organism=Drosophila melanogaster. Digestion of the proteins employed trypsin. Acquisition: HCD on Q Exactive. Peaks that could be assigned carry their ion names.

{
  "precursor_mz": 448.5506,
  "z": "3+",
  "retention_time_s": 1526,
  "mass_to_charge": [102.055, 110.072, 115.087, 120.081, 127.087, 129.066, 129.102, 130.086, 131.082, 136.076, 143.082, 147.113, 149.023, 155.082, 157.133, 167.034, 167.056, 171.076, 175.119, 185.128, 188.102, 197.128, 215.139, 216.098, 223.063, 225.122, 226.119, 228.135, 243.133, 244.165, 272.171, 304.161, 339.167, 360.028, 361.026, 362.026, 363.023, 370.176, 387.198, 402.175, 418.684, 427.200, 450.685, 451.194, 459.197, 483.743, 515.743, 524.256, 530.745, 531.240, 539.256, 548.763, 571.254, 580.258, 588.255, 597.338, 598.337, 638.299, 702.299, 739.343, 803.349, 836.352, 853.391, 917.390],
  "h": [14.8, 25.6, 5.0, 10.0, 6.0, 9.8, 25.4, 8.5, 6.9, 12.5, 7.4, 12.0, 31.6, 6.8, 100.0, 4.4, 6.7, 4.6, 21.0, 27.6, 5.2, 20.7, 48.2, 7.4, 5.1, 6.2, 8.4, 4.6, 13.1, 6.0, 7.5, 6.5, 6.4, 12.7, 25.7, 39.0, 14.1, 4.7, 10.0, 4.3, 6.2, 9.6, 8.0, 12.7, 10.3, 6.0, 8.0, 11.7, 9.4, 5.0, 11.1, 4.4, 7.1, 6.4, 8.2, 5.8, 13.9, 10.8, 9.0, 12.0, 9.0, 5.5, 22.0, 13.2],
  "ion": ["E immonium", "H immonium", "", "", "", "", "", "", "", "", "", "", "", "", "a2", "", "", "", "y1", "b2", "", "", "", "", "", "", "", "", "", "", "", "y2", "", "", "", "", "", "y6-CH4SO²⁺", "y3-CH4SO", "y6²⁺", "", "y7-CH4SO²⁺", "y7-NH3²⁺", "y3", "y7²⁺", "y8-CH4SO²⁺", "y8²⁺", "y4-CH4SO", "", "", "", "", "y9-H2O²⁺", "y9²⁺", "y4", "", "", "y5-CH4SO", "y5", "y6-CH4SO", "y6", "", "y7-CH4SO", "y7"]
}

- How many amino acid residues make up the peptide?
  Residue count: 11.

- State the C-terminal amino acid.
  Arginine, symbol R.

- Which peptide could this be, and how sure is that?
  1) ALEINTNHM(+15.99)ER, very high, 99%

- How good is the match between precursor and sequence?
  Theoretical m/z 448.5506; mass error 0.0 ppm.

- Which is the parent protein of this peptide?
  LD25916p (XRCC4, Q9W455), residues 244 to 254; number of other genes with the same peptide: 1.